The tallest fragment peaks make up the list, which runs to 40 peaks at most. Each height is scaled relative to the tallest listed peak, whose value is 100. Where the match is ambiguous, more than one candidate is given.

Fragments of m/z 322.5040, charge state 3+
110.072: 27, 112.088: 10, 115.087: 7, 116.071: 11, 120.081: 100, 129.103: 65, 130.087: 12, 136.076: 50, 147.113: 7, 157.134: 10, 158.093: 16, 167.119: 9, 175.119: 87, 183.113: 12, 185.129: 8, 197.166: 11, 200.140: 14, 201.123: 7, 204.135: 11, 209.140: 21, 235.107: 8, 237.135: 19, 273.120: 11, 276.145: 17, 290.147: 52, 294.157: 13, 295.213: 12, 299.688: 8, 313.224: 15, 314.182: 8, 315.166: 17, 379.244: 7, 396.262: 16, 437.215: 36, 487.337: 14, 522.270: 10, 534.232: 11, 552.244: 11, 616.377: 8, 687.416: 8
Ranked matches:
* KALTDFDR, 90%
Modifications: none
Theoretical neutral mass: 964.4978 Da
Precursor error: -7.9 ppm
Intensity explained: 53%
Cleavages seen: 6 of 7
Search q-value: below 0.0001
Taxon: Neurospora crassa
Observed mass: 964.490 Da
Peak assignments: 112.088 (immonium R-17), 120.081 (immonium F), 157.134 (internal AL-28), 158.093 (y1-17), 175.119 (y1), 183.113 (b2-17), 185.129 (internal AL), 200.140 (b2), 273.120 (y2-17), 290.147 (y2), 295.213 (b3-18), 313.224 (b3), 396.262 (b4-18), 437.215 (y3), 534.232 (y4-18), 552.244 (y4)

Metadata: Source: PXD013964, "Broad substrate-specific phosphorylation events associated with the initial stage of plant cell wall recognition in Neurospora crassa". The sample under study is from Neurospora crassa. Experimental condition: strain: FGSC 2489; genotype: wild type; medium: Vogel's salts, pre-grown on 2% sucrose; treatment: cellobiose; dose: 0.5%; time: 2 minute. The digestion used trypsin. Measured on Q Exactive.